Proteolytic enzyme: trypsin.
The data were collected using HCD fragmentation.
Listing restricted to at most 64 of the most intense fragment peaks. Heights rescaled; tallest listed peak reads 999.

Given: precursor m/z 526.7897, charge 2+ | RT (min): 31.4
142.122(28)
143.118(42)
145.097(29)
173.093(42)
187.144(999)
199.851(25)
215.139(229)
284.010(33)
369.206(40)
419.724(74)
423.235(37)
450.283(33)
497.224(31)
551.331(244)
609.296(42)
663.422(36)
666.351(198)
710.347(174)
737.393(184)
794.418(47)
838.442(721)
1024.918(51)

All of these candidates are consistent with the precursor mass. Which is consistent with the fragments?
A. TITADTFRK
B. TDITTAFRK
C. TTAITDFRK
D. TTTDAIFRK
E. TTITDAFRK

Best fit: A
Series b and y, matched ions: 7 for A, 1 for B, 2 for C, 1 for D and 3 for E.

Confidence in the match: 0.99
Annotated peaks:
ion	m/z
int TA-CO	145.097
int TA	173.093
a2	187.144
b2	215.139
y7++	419.724
y3	450.283
y4	551.331
y5	666.351
y6	737.393
y7	838.442